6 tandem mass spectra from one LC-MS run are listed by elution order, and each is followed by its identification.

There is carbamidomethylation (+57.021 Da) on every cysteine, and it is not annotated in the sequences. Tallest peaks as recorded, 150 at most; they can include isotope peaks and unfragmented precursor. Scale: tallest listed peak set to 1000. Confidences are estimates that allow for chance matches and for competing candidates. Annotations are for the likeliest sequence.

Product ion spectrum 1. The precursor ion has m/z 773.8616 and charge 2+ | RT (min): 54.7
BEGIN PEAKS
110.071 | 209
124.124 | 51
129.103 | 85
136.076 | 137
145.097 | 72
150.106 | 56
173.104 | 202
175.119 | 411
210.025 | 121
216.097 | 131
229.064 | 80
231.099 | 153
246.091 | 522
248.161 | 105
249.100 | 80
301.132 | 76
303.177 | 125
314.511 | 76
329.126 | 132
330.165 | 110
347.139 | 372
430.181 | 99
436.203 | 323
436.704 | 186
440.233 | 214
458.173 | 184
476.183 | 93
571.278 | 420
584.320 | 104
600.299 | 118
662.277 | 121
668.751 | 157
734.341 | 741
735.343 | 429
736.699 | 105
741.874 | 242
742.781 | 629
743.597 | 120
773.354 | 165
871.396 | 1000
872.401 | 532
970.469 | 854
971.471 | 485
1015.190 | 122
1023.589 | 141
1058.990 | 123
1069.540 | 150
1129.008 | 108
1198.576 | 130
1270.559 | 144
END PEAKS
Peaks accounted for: 175.119 (y1), 303.177 (y2), 440.233 (y3), 571.278 (y4), 734.341 (y5), 871.396 (y6), 436.203 (y6++), 970.469 (y7), 1069.540 (y8), 1198.576 (y9), 246.091 (b2), 347.139 (b3), 476.183 (b4), 229.064 (b2-NH3), 329.126 (b3-H2O), 458.173 (b4-H2O), 216.097 (internal-NT), 231.099 (internal-TE), 301.132 (internal-HY), 330.165 (internal-TEV), 110.071 (imm(H)), 136.076 (imm(Y)), 436.704 (y6++ iso1), 735.343 (y5 iso1), 872.401 (y6 iso1), 971.471 (y7 iso1)
Leading candidate: MNTEVVHYMHQR picked at isotope +2
ID confidence: confident
Could also be: none close
Elemental formula: C65H101N21O19S2

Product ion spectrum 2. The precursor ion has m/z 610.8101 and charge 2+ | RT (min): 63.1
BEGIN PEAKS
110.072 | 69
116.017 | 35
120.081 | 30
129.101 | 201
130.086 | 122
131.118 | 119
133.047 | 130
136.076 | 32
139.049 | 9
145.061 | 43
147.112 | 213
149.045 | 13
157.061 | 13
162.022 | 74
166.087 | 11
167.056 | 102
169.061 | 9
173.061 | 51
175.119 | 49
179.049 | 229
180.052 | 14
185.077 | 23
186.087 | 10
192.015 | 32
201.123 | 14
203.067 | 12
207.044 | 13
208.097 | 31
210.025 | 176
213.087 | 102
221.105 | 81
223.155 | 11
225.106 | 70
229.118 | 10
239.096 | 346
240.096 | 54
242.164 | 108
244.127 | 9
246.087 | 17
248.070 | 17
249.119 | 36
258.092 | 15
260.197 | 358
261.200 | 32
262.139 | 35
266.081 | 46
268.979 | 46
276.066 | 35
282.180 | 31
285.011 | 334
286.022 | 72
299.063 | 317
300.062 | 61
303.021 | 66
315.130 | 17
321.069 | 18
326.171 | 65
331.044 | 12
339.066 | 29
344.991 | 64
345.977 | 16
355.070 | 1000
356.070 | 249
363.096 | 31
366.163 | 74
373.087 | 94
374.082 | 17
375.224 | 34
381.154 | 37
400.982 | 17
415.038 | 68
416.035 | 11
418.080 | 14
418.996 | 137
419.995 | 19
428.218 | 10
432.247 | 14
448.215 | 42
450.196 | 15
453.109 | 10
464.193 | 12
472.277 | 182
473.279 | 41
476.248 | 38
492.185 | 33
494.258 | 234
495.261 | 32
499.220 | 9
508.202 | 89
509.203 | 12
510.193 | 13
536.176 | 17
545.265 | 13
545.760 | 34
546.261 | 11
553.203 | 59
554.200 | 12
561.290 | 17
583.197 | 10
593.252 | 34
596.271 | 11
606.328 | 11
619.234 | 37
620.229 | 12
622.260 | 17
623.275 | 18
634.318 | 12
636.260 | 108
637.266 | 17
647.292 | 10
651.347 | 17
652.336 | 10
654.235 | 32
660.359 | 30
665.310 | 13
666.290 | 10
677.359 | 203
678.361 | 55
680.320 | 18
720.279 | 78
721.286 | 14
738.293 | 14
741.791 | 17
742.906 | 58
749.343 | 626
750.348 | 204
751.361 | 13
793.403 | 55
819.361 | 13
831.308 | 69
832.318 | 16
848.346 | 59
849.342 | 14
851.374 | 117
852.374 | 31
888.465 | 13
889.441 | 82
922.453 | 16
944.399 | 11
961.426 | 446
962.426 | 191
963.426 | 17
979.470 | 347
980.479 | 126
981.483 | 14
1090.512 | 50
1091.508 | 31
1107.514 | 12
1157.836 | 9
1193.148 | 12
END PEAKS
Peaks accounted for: 147.112 (y1), 260.197 (y2), 375.224 (y3), 472.277 (y4), 680.320 (y6), 793.403 (y7), 922.453 (y8), 979.470 (y9), 428.218 (b4), 749.343 (b7), 961.426 (b9), 129.101 (y1-H2O), 130.086 (y1-NH3), 1090.512 (y10-NH3), 545.265 (y10-H2O++), 545.760 (y10-NH3++), 944.399 (b9-NH3), 315.130 (internal-QGE), 326.171 (internal-PDL), 261.200 (y2 iso1), 473.279 (y4 iso1), 546.261 (y10-NH3++ iso1), 750.348 (b7 iso1), 962.426 (b9 iso1), 963.426 (b9 iso2), 980.479 (y9 iso1), 981.483 (y9 iso2), 1091.508 (y10-NH3 iso1)
Leading candidate: IQGEIADPDLK and a sodium ion in place of a proton (+21.982 Da), position not fixed by the fragments
ID confidence: fairly confident
Could also be: none close

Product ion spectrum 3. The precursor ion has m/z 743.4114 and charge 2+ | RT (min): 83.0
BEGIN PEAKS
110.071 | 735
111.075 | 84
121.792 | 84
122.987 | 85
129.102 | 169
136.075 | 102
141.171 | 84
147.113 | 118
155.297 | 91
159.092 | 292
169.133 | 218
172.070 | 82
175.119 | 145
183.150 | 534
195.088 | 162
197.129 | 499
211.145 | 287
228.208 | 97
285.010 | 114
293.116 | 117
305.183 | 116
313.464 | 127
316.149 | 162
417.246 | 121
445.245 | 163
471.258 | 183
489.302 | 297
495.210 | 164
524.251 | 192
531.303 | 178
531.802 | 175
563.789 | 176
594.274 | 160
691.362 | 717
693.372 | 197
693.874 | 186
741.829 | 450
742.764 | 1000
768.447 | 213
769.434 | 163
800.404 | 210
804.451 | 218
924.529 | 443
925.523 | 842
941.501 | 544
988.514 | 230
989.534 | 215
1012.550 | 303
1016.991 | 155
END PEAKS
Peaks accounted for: 147.113 (y1), 305.183 (y3), 489.302 (y5), 691.362 (y7), 804.451 (y8), 941.501 (y9), 471.258 (y9++), 1012.550 (y10), 693.372 (y13++), 197.129 (b2), 129.102 (y1-H2O), 169.133 (a2), 183.150 (internal-PL-CO), 211.145 (internal-PL), 316.149 (internal-ISD), 445.245 (internal-PLYA), 110.071 (imm(H)), 136.075 (imm(Y)), 111.075 (imm(H) iso1), 693.874 (y13++ iso1)
Leading candidate: VPLYAHISDLAGTK picked at isotope +1
ID confidence: confident
Could also be: none close
Elemental formula: C68H109N17O20

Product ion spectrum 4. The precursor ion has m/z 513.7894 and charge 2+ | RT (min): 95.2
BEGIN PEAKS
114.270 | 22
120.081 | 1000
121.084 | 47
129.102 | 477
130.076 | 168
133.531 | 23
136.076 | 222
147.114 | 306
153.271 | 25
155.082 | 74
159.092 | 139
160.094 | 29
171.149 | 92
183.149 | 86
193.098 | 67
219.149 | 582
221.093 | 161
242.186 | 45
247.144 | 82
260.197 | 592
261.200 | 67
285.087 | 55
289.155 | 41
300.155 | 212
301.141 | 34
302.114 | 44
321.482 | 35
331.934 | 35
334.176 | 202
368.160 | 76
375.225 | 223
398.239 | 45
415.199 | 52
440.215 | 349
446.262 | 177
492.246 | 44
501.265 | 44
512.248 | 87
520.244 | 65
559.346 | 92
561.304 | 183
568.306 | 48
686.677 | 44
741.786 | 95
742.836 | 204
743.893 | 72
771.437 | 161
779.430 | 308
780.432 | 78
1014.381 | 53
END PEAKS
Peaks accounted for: 147.114 (y1), 260.197 (y2), 375.225 (y3), 446.262 (y4), 559.346 (y5), 779.430 (y7), 247.144 (b2), 129.102 (y1-H2O), 242.186 (y2-H2O), 219.149 (a2), 193.098 (internal-GY-CO), 221.093 (internal-GY), 300.155 (internal-LAD), 334.176 (internal-GYL), 368.160 (internal-FGY), 120.081 (imm(F)), 136.076 (imm(Y)), 121.084 (imm(F) iso1), 261.200 (y2 iso1), 780.432 (y7 iso1)
Leading candidate: VFGYLADLK picked at isotope +1
ID confidence: confident
Could also be: none close
Elemental formula: C50H76N10O13

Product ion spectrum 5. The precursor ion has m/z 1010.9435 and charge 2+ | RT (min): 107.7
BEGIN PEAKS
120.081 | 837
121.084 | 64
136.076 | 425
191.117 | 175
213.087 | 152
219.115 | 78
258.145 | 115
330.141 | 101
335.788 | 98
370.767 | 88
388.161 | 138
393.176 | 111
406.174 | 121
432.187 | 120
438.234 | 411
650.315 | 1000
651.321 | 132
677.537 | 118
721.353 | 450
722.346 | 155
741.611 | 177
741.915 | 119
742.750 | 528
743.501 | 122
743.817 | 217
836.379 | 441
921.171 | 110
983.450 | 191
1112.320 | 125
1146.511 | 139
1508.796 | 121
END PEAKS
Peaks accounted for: 438.234 (y3), 650.315 (y5), 721.353 (y6), 836.379 (y7), 983.450 (y8), 1146.511 (y9), 219.115 (b2), 258.145 (y2-NH3), 191.117 (a2), 213.087 (internal-PD), 120.081 (imm(F)), 136.076 (imm(Y)), 121.084 (imm(F) iso1), 651.321 (y5 iso1)
Leading candidate: FASGGGFSYYFDAPDYQK picked at isotope +1
ID confidence: fairly confident
Could also be: none close
Elemental formula: C96H122N20O29

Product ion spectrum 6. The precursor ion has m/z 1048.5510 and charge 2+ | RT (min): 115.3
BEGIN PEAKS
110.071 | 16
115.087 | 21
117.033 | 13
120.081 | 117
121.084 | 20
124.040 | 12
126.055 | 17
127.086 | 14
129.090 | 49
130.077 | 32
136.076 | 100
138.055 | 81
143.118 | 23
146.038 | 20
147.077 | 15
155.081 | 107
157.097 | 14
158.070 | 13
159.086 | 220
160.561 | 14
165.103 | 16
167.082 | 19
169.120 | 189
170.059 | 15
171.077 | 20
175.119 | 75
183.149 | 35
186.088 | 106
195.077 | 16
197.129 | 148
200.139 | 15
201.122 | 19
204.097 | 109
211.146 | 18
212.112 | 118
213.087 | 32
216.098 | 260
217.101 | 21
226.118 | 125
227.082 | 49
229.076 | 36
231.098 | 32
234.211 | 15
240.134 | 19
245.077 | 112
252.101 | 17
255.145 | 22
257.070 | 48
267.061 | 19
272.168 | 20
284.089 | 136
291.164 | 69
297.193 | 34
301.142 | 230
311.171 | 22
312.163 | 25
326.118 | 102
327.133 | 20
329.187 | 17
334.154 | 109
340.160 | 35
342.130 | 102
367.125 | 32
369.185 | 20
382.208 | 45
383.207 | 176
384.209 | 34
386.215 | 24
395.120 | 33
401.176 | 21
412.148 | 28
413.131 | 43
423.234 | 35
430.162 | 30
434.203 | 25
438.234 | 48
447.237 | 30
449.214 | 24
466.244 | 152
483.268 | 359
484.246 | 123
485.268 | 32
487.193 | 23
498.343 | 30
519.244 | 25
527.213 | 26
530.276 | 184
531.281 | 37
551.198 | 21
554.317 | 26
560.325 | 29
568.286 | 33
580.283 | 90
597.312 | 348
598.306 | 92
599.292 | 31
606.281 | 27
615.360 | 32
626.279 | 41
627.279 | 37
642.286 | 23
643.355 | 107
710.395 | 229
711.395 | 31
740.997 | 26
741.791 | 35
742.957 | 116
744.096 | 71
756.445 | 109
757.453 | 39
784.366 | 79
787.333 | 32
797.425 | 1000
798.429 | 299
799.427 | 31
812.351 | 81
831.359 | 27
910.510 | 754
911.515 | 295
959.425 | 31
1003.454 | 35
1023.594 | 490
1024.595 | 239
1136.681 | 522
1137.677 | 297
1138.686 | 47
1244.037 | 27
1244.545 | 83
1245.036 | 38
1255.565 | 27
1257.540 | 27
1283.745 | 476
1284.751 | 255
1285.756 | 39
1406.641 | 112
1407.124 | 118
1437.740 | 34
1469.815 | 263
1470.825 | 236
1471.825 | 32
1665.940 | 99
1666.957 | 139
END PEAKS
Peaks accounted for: 175.119 (y1), 272.168 (y2), 386.215 (y4), 483.268 (y5), 597.312 (y6), 710.395 (y7), 797.425 (y8), 910.510 (y9), 1023.594 (y10), 1136.681 (y11), 1283.745 (y12), 1469.815 (y13), 1665.940 (y15), 186.088 (b2), 430.162 (b4), 527.213 (b5), 626.279 (b6), 812.351 (b7), 959.425 (b8), 255.145 (y2-NH3), 312.163 (y3-NH3), 369.185 (y4-NH3), 466.244 (y5-NH3), 580.283 (y6-NH3), 560.325 (y11-NH3++), 284.089 (b3-NH3), 412.148 (b4-H2O), 413.131 (b4-NH3), 784.366 (a7), 127.086 (internal-PG-CO), 155.081 (internal-PG), 197.129 (internal-PV), 201.122 (internal-IS), 245.077 (internal-DE), 334.154 (internal-WF), 342.130 (internal-DEP), 382.208 (internal-INPG), 383.207 (internal-PVW), 447.237 (internal-WFL), 530.276 (internal-PVWF), 756.445 (internal-PVWFLL), 120.081 (imm(F)), 121.084 (imm(F) iso1), 384.209 (internal-PVW iso1), 531.281 (internal-PVWF iso1), 627.279 (b6 iso1), 711.395 (y7 iso1), 757.453 (internal-PVWFLL iso1), 798.429 (y8 iso1), 799.427 (y8 iso2), 911.515 (y9 iso1), 1024.595 (y10 iso1), 1137.677 (y11 iso1), 1138.686 (y11 iso2), 1284.751 (y12 iso1), 1285.756 (y12 iso2), 1470.825 (y13 iso1), 1471.825 (y13 iso2), 1666.957 (y15 iso1)
Leading candidate: GQDEPVWFLLISINPGGPR picked at isotope +1
ID confidence: confident
Could also be: none close
Elemental formula: C97H147N25O27

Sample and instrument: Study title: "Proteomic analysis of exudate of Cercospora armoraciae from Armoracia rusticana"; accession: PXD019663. The origin of the sample is Cercospora armoraciae. This study characterises the proteins in droplet exudate produced by the horseradish leaf spot pathogen Cercospora armoraciae grown on potato dextrose agar, to explore the exudate's possible role in virulence. A single pooled exudate sample was analysed by shotgun proteomics, with no comparison groups. Recorded for this sample: material: hyphal exudate droplets; medium: potato dextrose agar; time: 20 days growth. Enzyme: trypsin. The spectra were recorded on Orbitrap Fusion Lumos.